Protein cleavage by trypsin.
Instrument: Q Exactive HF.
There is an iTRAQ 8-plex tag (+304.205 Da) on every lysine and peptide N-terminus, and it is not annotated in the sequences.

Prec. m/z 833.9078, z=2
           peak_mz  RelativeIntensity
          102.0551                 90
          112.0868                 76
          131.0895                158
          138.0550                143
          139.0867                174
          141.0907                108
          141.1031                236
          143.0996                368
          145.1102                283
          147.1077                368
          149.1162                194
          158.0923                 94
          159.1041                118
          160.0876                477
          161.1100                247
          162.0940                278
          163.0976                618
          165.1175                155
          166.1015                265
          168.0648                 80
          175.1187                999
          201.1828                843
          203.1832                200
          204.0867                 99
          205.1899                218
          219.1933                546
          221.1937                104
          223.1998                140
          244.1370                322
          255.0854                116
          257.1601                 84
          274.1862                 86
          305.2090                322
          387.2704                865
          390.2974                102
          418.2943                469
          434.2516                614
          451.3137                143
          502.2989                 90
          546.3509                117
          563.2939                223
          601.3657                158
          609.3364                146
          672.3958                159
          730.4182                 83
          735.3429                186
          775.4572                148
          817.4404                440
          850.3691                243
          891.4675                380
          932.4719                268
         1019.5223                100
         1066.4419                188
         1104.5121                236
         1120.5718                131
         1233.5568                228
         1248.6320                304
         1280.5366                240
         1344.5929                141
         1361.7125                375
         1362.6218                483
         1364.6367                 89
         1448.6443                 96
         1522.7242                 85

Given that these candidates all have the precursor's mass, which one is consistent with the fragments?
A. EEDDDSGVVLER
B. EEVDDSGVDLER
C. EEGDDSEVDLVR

Which one? C, EEGDDSEVDLVR. Tally of matched b and y ions: 6 for A, 5 for B and 15 for C.

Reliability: almost certain
Peak assignments: 175.1187 is y1; 274.1862 is y2; 387.2704 is y3; 502.2989 is y4; 601.3657 is y5; 817.4404 is y7; 932.4719 is y8; 1104.5121 is y10; 1233.5568 is y11; 434.2516 is b1; 563.2939 is b2; 735.3429 is b4; 850.3691 is b5; 1066.4419 is b7; 1280.5366 is b9; 158.0923 is y1-NH3; 257.1601 is y2-NH3; 102.0551 is immonium E; 112.0868 is immonium R-NH3; 305.2090 is tag ion
Looks chimeric with: IQTQPGYANTLR/2 at m/z 833.46, with 546.3509 is b2; 775.4572 is b4; 891.4675 is y8; 1019.5223 is y9; 1120.5718 is y10; 1248.6320 is y11